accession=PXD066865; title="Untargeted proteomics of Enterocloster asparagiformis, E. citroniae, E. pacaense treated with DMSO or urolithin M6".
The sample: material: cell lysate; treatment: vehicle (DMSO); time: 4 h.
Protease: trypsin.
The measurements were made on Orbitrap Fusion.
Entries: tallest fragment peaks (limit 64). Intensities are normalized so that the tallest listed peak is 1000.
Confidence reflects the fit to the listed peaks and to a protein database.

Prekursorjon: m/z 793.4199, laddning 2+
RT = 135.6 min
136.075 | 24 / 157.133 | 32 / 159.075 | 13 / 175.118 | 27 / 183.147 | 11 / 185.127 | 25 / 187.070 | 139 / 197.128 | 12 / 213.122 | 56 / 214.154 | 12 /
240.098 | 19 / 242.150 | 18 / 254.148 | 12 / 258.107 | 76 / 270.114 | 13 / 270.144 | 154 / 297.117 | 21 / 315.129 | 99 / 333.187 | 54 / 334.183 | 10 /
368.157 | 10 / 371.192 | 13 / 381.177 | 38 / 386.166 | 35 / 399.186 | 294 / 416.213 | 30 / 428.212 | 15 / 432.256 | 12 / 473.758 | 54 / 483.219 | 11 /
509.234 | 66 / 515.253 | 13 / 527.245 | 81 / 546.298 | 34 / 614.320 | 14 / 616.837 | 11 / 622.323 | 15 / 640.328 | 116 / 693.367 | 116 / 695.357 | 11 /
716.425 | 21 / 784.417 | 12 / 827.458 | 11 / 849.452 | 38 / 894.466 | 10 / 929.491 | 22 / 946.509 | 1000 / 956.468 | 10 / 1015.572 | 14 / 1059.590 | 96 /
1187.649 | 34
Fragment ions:
- 175.118: y1 +R
- 333.187: y3 +SA
- 432.256: y4 +V
- 546.298: y5 +N
- 693.367: y6 +F
- 849.452: y8 +GV
- 946.509: y9 +P
- 473.758: y9 2+
- 1059.590: y10 +L
- 1187.649: y11 +Q
- 213.122: b2 +[Formyl]-IA
- 270.144: b3 +G
- 399.186: b4 +E
- 527.245: b5 +Q
- 640.328: b6 +L
- 381.177: b4-H2O
- 509.234: b5-H2O
- 622.323: b6-H2O
- 185.127: a2
- 242.150: a3
- 371.192: a4
- 784.417: precursor-H2O 2+
- 159.075: int(SA)
- 187.070: int(GE)
- 240.098: int(EQ-H2O)
- 254.148: int(PGV)
- 258.107: int(EQ)
- 297.117: int(GEQ-H2O)
- 315.129: int(GEQ)
- 386.166: int(AGEQ)
- 428.212: int(GEQL)
Interpretation: [Formyl]-IAGEQLPGVFNVSAR
Confidence in the match: 85%
Could also be: none of these (15%)
Mass error: -0.5 ppm; Intensity explained: 90%; Cleavages seen: 11 of 14; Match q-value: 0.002; Measured neutral mass: 1584.825 Da